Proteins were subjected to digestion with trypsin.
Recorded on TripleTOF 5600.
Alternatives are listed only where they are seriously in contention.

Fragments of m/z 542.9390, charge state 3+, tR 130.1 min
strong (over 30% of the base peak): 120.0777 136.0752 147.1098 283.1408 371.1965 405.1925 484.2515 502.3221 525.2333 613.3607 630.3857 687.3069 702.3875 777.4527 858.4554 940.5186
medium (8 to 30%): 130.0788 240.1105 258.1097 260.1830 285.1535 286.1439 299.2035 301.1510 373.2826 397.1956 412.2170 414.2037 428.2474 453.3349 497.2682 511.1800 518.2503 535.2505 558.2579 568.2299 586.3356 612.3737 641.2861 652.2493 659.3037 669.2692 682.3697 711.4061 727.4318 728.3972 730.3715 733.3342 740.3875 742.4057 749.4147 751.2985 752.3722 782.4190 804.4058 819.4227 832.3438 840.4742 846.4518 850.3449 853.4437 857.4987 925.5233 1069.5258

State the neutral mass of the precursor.
Take the m/z, subtract 1.00728, multiply what remains by 3, and you get 1625.795 Da.

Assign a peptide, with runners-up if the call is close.
VGQEGSEYFQELIK, 0.99

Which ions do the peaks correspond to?
- 777.45: y6+
- 630.39: y5+
- 136.08: imm Y
- 940.52: y7+
- 502.32: y4+
- 371.20: int(QEL)
- 687.31: b7+
- 613.36: y5-NH3+
- 285.15: b3+
- 832.34: b8-H2O+
- 558.26: b6+
- 373.28: y3+
- 414.20: b4+
- 850.34: b8+
- 659.30: a7+
- 612.37: y5-H2O+

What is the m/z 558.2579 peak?
That's b6+ at m/z 558.2579, in other words the first 6 residues (VGQEGS), charge 1+.

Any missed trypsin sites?
There are none.

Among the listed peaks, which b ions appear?
b3, b4, b6, b7 and b8.

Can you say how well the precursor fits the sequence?
The error is +0.9 ppm, given a calculated m/z of 542.9385.